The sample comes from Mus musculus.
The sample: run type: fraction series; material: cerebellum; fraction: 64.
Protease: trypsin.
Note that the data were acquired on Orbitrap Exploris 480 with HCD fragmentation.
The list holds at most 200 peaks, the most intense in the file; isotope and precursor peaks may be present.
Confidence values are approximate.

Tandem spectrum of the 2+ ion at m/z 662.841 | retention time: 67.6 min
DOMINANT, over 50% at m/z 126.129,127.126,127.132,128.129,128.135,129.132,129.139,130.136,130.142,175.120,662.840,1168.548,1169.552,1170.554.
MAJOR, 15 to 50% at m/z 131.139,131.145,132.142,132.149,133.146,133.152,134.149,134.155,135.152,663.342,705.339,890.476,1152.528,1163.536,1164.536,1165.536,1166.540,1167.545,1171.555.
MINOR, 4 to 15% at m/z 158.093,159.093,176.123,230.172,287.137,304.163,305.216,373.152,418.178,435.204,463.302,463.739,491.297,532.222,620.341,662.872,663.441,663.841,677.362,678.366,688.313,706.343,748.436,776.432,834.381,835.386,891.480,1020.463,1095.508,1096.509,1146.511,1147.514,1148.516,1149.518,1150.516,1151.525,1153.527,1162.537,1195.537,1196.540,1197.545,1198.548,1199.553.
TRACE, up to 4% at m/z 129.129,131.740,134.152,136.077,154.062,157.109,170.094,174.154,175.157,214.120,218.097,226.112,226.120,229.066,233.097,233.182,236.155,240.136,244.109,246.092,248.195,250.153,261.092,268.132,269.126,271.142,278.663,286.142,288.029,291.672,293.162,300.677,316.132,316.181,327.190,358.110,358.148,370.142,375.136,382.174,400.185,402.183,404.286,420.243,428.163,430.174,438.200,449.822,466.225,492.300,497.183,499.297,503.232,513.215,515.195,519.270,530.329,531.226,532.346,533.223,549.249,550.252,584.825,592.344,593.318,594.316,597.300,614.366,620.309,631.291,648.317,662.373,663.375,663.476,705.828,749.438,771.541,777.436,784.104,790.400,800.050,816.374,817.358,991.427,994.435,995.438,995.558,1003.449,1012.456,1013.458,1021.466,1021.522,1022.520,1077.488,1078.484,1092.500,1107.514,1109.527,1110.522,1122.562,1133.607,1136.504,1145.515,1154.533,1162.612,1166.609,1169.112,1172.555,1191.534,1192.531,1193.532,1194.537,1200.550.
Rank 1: (+304.21)-WEGVNMER
ID confidence: 99%
Modified residues: a TMTpro tag on the N-terminus; Elemental formula: C51[13C]7H90N14[15N]2O17S; Calculated monoisotopic mass: 1323.6566 Da; Matched intensity: 64%; Bonds covered: 7 of 7; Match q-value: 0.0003; Neutral mass: 1323.667 Da
Fragment annotation:
m/z 126.129: reporter ion
m/z 127.126: reporter ion
m/z 127.132: reporter ion
m/z 128.129: reporter ion
m/z 128.135: reporter ion
m/z 129.129: reporter ion
m/z 129.132: reporter ion
m/z 129.139: reporter ion
m/z 130.136: reporter ion
m/z 130.142: reporter ion
m/z 131.139: reporter ion
m/z 131.145: reporter ion
m/z 132.142: reporter ion
m/z 132.149: reporter ion
m/z 133.146: reporter ion
m/z 133.152: reporter ion
m/z 134.149: reporter ion
m/z 134.152: reporter ion
m/z 134.155: reporter ion
m/z 135.152: reporter ion
m/z 157.109: y1-H2O
m/z 158.093: y1-NH3
m/z 159.093: imm. W
m/z 175.120: y1
m/z 176.123: y1 13C
m/z 268.132: internal EGV-H2O
m/z 271.142: internal GVN
m/z 286.142: internal EGV
m/z 287.137: y2-NH3
m/z 304.163: y2
m/z 305.216: intact tag
m/z 375.136: internal NME
m/z 400.185: internal EGVN
m/z 402.183: internal GVNM
m/z 418.178: y3-NH3
m/z 435.204: y3
m/z 463.302: a1
m/z 491.297: b1
m/z 492.300: b1 13C
m/z 532.222: y4-NH3
m/z 533.223: y4-NH3 13C
m/z 549.249: y4
m/z 550.252: y4 13C
m/z 592.344: a2
m/z 620.341: b2
m/z 631.291: y5-NH3
m/z 648.317: y5
m/z 662.840: p++
m/z 663.342: p++ 13C
m/z 677.362: b3
m/z 678.366: b3 13C
m/z 688.313: y6-NH3
m/z 705.339: y6
m/z 706.343: y6 13C
m/z 748.436: a4
m/z 749.438: a4 13C
m/z 776.432: b4
m/z 777.436: b4 13C
m/z 816.374: y7-H2O
m/z 817.358: y7-NH3
m/z 834.381: y7
m/z 835.386: y7 13C
m/z 890.476: b5
m/z 891.480: b5 13C
m/z 1021.522: b6
m/z 1022.520: b6 13C